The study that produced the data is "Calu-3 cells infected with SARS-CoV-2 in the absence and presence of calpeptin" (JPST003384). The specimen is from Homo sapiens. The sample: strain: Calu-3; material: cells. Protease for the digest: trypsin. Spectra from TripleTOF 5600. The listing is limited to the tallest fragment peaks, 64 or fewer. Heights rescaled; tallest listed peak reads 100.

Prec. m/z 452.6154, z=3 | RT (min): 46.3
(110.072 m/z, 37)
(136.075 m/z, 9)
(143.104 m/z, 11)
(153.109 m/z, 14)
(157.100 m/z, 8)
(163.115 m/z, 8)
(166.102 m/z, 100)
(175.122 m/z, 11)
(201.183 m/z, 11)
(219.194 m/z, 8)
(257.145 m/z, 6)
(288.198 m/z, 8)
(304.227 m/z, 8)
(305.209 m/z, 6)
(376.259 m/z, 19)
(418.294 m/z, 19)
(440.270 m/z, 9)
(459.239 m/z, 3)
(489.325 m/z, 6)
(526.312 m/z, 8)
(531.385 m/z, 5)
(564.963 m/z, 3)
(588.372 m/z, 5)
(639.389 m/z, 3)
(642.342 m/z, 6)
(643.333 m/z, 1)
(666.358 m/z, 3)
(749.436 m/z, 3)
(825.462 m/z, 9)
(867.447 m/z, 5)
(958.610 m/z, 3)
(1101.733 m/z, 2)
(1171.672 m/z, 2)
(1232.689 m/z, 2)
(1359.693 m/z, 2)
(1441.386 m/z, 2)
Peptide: [+304.2054]-LLGELHTLR (very strong)
Modified residues: an iTRAQ 8-plex tag on the N-terminus
Chemical formula: C54[13C]7H106N17[15N]O16
Calculated mass: 1354.8239 Da
Explained intensity: 27%
Species: Homo sapiens
Observed mass: 1354.824 Da
Order not shown by the fragments: G3-E4, H6-T7
Assignments: immonium H 110.072, y1 175.122, y2 288.198, b1 418.294, y4 526.312, b2 531.385, y5 639.389, y7 825.462